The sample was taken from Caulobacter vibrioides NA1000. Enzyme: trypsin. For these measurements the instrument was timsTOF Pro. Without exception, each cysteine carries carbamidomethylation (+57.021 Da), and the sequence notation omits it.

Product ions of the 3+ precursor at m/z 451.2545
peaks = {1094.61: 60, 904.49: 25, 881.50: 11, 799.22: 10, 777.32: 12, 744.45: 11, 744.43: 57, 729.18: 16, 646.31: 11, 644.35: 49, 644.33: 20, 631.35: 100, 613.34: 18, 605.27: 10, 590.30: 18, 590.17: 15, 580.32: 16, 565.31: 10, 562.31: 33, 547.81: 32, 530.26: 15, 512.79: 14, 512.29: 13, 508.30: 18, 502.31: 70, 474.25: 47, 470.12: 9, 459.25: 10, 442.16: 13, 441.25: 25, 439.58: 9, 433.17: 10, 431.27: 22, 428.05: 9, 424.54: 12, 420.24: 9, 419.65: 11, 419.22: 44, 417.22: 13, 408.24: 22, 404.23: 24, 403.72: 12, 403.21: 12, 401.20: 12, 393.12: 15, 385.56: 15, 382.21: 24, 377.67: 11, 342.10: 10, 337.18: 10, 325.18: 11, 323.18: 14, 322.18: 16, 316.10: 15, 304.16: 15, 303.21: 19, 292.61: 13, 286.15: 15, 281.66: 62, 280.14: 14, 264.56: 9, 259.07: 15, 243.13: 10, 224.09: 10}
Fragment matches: 303.21 = y2 +KR; 431.27 = y4 +GA; 502.31 = y5 +A; 631.35 = y6 +E; 744.43 = y7 +L; 881.50 = y8 +H; 441.25 = y8++; 512.29 = y10++ +AA; 1094.61 = y11 +A; 547.81 = y11++; 408.24 = y12+++ +K; 613.34 = y6-H2O; 382.21 = b4-H2O; 590.30 = b6-H2O; 580.32 = b12-H2O++; 280.14 = int. AAH; 512.79 = y10++ M+1
Possible peptides:
1) EKAAAHLEAGAKR (firm)
PTMs: none
Precursor mass error: +3.6 ppm
Backbone bonds with an ion: 9 of 12
Taxon: Caulobacter vibrioides
Precursor neutral mass: 1350.742 Da
Residues whose order the peaks leave open: G10-A11, K12-R13